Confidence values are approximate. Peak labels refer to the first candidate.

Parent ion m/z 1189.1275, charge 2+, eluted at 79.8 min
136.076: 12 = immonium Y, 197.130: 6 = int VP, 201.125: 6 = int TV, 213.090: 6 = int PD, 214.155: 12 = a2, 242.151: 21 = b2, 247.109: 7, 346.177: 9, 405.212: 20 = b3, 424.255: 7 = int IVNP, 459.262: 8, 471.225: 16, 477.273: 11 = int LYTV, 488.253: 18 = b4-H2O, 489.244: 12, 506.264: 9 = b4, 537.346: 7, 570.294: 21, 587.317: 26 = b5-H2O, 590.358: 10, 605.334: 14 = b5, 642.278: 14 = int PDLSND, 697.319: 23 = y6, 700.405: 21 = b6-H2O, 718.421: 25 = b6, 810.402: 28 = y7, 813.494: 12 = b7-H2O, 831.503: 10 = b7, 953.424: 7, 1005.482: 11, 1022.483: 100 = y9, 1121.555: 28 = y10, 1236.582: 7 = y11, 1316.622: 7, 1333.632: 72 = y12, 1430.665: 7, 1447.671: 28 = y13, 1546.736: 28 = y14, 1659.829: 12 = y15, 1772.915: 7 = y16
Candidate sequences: {"QLYTVLIVNPDVPDLSNDSFK": "99%"}
Modified residues: none | Chemical formula: C108H169N25O35 | Error: +8.1 ppm | Backbone bonds with an ion: 13 of 20 | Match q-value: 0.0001 | Observed mass: 2376.240 Da

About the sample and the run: Sample species: Saccharomyces cerevisiae. Sample conditions: material: mitochondria; genotype: fmp40 deletion; method: Orbitrap Exploris 480, DDA positive mode. Proteolytic enzyme: trypsin. Fragmented by HCD.